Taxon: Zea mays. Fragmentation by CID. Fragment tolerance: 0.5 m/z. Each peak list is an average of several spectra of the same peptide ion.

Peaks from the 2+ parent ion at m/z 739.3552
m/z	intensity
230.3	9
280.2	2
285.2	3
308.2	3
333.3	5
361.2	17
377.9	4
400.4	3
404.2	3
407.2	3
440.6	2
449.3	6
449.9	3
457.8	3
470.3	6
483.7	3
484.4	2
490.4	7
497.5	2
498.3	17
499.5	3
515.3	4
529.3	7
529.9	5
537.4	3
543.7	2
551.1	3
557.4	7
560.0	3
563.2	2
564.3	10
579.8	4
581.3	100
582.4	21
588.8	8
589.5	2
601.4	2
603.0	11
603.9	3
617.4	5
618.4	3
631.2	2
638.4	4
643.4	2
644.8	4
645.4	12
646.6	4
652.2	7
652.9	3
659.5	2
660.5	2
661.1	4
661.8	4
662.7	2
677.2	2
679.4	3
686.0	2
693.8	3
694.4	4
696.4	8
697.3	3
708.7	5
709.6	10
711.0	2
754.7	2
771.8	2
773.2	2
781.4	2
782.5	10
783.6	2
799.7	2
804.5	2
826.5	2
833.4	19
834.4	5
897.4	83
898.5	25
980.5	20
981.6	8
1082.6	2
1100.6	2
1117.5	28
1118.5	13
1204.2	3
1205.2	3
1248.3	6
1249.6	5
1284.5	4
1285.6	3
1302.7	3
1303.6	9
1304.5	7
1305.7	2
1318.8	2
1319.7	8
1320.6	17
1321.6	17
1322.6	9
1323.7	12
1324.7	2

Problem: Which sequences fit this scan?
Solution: [+229.1629]-MHFHDC[+57.0215]FVR
How sure: 99%
Lower-ranked matches: n/a

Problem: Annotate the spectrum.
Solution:
* 581.3 = y4+
* 696.4 = y5+ +D
* 833.4 = y6+ +H
* 980.5 = y7+ +F
* 1117.5 = y8+ +H
* 361.2 = b1+ +[+229.1629]-M
* 498.3 = b2+ +H
* 645.4 = b3+ +F
* 782.5 = b4+ +H
* 897.4 = b5+ +D
* 603.0 = b7++ +C[+57.0215]F
* 1303.6 = b8+ +V
* 404.2 = y3-NH3+
* 564.3 = y4-NH3+
* 679.4 = y5-NH3+
* 333.3 = a1+
* 470.3 = a2+
* 617.4 = a3+
* 499.5 = b2+ 13C
* 582.4 = y4+ 13C
* 646.6 = b3+ 13C
* 697.3 = y5+ 13C
* 783.6 = b4+ 13C
* 834.4 = y6+ 13C
* 898.5 = b5+ 13C
* 981.6 = y7+ 13C
* 1118.5 = y8+ 13C
* 1304.5 = b8+ 13C

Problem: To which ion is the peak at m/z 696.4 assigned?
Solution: What appears at m/z 696.4 is y5+, namely the last 5 residues (DCFVR), charge 1+.

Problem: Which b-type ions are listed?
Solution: b1, b2, b3, b4, b5, b7 and b8.